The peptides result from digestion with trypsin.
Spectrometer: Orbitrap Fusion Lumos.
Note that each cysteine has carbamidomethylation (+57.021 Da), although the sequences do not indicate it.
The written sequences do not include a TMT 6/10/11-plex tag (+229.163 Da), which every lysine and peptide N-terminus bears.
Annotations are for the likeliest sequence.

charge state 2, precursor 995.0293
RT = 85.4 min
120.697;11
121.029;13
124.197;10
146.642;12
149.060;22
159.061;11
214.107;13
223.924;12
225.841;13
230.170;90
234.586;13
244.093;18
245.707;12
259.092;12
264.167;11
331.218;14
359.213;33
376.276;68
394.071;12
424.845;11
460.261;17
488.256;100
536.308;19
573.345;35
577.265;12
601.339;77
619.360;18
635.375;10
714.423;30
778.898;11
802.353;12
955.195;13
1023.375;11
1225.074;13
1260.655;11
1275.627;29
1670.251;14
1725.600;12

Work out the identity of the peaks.
b2 488.256
cleaved tag 230.170
b3 601.339
y1 376.276
a3 573.345
b1 359.213
b4 714.423
y9 1275.627
int QD 244.093
y3 619.360
a2 460.261
a1 331.218
int EE 259.092

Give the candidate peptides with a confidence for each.
- EELLPAEETEQDK | confident, 99%

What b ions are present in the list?
b1, b2, b3 and b4.

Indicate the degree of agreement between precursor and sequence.
Error +4.3 ppm vs. calculated m/z 995.0251.